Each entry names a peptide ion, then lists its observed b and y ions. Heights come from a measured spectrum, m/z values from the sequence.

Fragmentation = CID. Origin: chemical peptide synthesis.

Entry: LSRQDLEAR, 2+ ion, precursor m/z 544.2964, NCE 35
175.119 / 6 "y1"
201.123 / 1 "b2"
243.145 / 1 "b4++"
246.156 / 66 "y2"
300.659 / 1 "b5++"
302.158 / 1 "y5++"
357.201 / 6 "b6++"
357.224 / 6 "b3"
366.188 / 1 "y6++"
375.199 / 3 "y3"
421.722 / 1 "b7++"
444.238 / 4 "y7++"
457.241 / 1 "b8++"
485.283 / 3 "b4"
487.754 / 2 "y8++"
488.283 / 51 "y4"
600.310 / 52 "b5"
603.310 / 5 "y5"
713.394 / 8 "b6"
731.368 / 9 "y6"
842.437 / 100 "b7"
887.469 / 1 "y7"
913.474 / 13 "b8"
974.501 / 1 "y8"

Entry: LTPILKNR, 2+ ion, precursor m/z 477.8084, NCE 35
175.119 / 1 "y1"
215.139 / 3 "b2"
265.674 / 1 "y4++"
289.162 / 1 "y2"
312.192 / 1 "b3"
322.216 / 1 "y5++"
370.742 / 100 "y6++"
390.753 / 1 "b7++"
417.257 / 2 "y3"
421.266 / 3 "y7++"
425.276 / 1 "b4"
530.341 / 4 "y4"
538.360 / 1 "b5"
643.425 / 1 "y5"
666.455 / 1 "b6"
740.478 / 13 "y6"
780.498 / 1 "b7"
841.525 / 1 "y7"

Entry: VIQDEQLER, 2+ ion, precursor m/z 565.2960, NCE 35
175.119 / 4 "y1"
213.160 / 18 "b2"
273.156 / 1 "y4++"
304.162 / 16 "y2"
337.677 / 1 "y5++"
341.218 / 13 "b3"
395.190 / 1 "y6++"
417.246 / 12 "y3"
456.245 / 6 "b4"
459.220 / 90 "y7++"
515.762 / 16 "y8++"
545.304 / 13 "y4"
585.288 / 5 "b5"
674.347 / 12 "y5"
713.346 / 6 "b6"
789.374 / 54 "y6"
826.430 / 10 "b7"
917.432 / 100 "y7"
955.473 / 9 "b8"
1030.516 / 2 "y8"

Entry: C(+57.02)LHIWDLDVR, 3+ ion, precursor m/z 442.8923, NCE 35
175.119 / 5 "y1"
195.111 / 1 "y3++"
206.094 / 1 "b3++"
251.653 / 8 "y4++"
262.636 / 1 "b4++"
274.122 / 94 "b2"
274.187 / 94 "y2"
309.166 / 2 "y5++"
355.676 / 33 "b5++"
389.214 / 37 "y3"
402.206 / 6 "y6++"
411.181 / 13 "b3"
413.189 / 43 "b6++"
458.748 / 4 "y7++"
469.731 / 15 "b7++"
502.298 / 20 "y4"
524.265 / 13 "b4"
527.245 / 100 "b8++"
527.277 / 100 "y8++"
583.819 / 1 "y9++"
617.325 / 29 "y5"
710.344 / 8 "b5"
803.405 / 2 "y6"
825.371 / 21 "b6"
916.489 / 1 "y7"
938.455 / 1 "b7"
1053.482 / 1 "b8"
1053.548 / 1 "y8"

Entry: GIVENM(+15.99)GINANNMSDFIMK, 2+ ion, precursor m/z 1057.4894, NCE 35
391.237 / 6 "y3"
399.224 / 2 "b4"
513.267 / 3 "b5"
538.306 / 12 "y4"
550.249 / 2 "y9++"
653.333 / 12 "y5"
660.302 / 10 "b6"
699.331 / 3 "y12++"
717.324 / 3 "b7"
727.842 / 7 "y13++"
740.365 / 30 "y6"
801.360 / 3 "y14++"
830.408 / 21 "b8"
858.381 / 24 "y15++"
871.405 / 19 "y7"
922.902 / 25 "y16++"
944.451 / 18 "b9"
972.437 / 37 "y17++"
985.448 / 35 "y8"
1015.488 / 31 "b10"
1028.979 / 14 "y18++"
1099.491 / 38 "y9"
1129.531 / 5 "b11"
1170.528 / 36 "y10"
1243.574 / 7 "b12"
1284.571 / 100 "y11"
1374.614 / 9 "b13"
1397.655 / 9 "y12"
1454.677 / 39 "y13"
1461.646 / 4 "b14"
1576.673 / 9 "b15"
1601.712 / 9 "y14"
1715.755 / 7 "y15"
1723.741 / 5 "b16"
1836.825 / 7 "b17"
1844.798 / 5 "y16"
1967.866 / 3 "b18"

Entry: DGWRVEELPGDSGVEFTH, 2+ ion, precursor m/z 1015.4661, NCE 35
359.135 / 1 "b3"
404.193 / 6 "y3"
515.236 / 5 "b4"
523.233 / 1 "y10++"
533.235 / 8 "y4"
570.278 / 1 "b10++"
614.305 / 5 "b5"
632.304 / 2 "y5"
644.296 / 1 "y12++"
671.307 / 3 "b12++"
689.325 / 5 "y6"
708.818 / 1 "y13++"
743.347 / 11 "b6"
749.352 / 3 "b14++"
758.352 / 7 "y14++"
776.357 / 42 "y7"
813.873 / 7 "b15++"
836.402 / 4 "y15++"
872.390 / 36 "b7"
887.408 / 5 "b16++"
891.384 / 8 "y8"
929.442 / 12 "y16++"
937.931 / 17 "b17++"
957.953 / 79 "y17++"
985.474 / 100 "b8"
1045.458 / 67 "y10"
1082.526 / 6 "b9"
1139.548 / 12 "b10"
1158.543 / 13 "y11"
1254.575 / 54 "b11"
1287.585 / 8 "y12"
1341.607 / 10 "b12"
1398.628 / 6 "b13"
1416.628 / 3 "y13"
1497.697 / 13 "b14"
1515.696 / 3 "y14"
1626.740 / 11 "b15"
1671.797 / 1 "y15"
1773.808 / 11 "b16"
1857.877 / 5 "y16"
1874.856 / 15 "b17"

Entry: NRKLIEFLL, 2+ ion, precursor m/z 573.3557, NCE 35
245.186 / 8 "y2"
271.151 / 4 "b2"
313.211 / 3 "b5++"
377.732 / 4 "b6++"
392.254 / 2 "y3"
399.246 / 3 "b3"
438.284 / 1 "y7++"
451.266 / 26 "b7++"
507.808 / 100 "b8++"
512.330 / 10 "b4"
521.297 / 3 "y4"
625.414 / 19 "b5"
634.381 / 1 "y5"
747.465 / 1 "y6"
754.457 / 18 "b6"
875.560 / 1 "y7"
901.525 / 15 "b7"
1014.609 / 3 "b8"
1031.661 / 1 "y8"

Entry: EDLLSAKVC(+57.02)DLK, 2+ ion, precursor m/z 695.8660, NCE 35
245.077 / 6 "b2"
260.197 / 42 "y2"
358.161 / 17 "b3"
375.224 / 4 "y3"
379.208 / 1 "b7++"
381.713 / 1 "y6++"
417.231 / 1 "y7++"
460.747 / 6 "y8++"
471.245 / 3 "b4"
508.758 / 2 "b9++"
517.289 / 12 "y9++"
535.254 / 13 "y4"
558.277 / 5 "b5"
566.271 / 2 "b10++"
573.831 / 82 "y10++"
622.813 / 2 "b11++"
629.314 / 3 "b6"
631.345 / 14 "y11++"
634.323 / 23 "y5"
757.409 / 2 "b7"
762.418 / 22 "y6"
833.455 / 25 "y7"
856.477 / 9 "b8"
920.487 / 81 "y8"
1016.508 / 4 "b9"
1033.571 / 19 "y9"
1131.535 / 100 "b10"
1146.655 / 3 "y10"
1244.619 / 11 "b11"
1261.682 / 2 "y11"

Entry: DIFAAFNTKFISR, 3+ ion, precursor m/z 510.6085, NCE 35
175.119 / 1 "y1"
188.121 / 1 "y3++"
229.118 / 14 "b2"
261.655 / 1 "y4++"
262.151 / 1 "y2"
325.703 / 1 "y5++"
375.235 / 2 "y3"
376.187 / 5 "b3"
376.227 / 5 "y6++"
433.248 / 2 "y7++"
447.224 / 3 "b4"
518.261 / 1 "b5"
522.303 / 4 "y4"
542.301 / 8 "y9++"
577.819 / 16 "y10++"
578.295 / 15 "b10++"
634.837 / 1 "b11++"
651.354 / 100 "y11++"
665.329 / 2 "b6"
678.353 / 1 "b12++"
751.446 / 1 "y6"
779.372 / 1 "b7"
865.489 / 1 "y7"
880.420 / 1 "b8"
1008.515 / 1 "b9"
1155.583 / 1 "b10"

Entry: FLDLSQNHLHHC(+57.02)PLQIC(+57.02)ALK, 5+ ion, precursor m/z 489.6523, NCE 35
147.113 / 3 "y1"
166.121 / 1 "y3++"
246.136 / 6 "y4++"
260.197 / 5 "y2"
261.160 / 7 "b2"
302.678 / 8 "y5++"
331.234 / 19 "y3"
366.707 / 2 "y6++"
376.187 / 8 "b3"
402.540 / 2 "b10+++"
413.883 / 5 "y10+++"
423.249 / 2 "y7++"
448.227 / 3 "b11+++"
459.569 / 2 "y11+++"
478.235 / 26 "b8++"
497.264 / 1 "y12+++"
501.570 / 1 "b12+++"
533.921 / 3 "b13+++"
534.777 / 1 "b9++"
542.950 / 10 "y13+++"
551.791 / 1 "y9++"
571.616 / 42 "b14+++"
576.303 / 2 "b5"
580.964 / 2 "y14+++"
603.307 / 5 "b10++"
604.349 / 43 "y5"
614.302 / 100 "b15+++"
620.320 / 7 "y10++"
652.661 / 17 "y16+++"
671.836 / 1 "b11++"
690.356 / 1 "y17+++"
704.361 / 1 "b6"
705.340 / 2 "b17+++"
728.698 / 1 "y18+++"
729.019 / 3 "b18+++"
732.407 / 4 "y6"
745.392 / 1 "y12++"
751.852 / 2 "b12++"
766.393 / 1 "y19+++"
766.714 / 1 "b19+++"
800.378 / 1 "b13++"
818.404 / 1 "b7"
845.491 / 1 "y7"
856.920 / 4 "b14++"
920.949 / 7 "b15++"
1035.030 / 1 "y17++"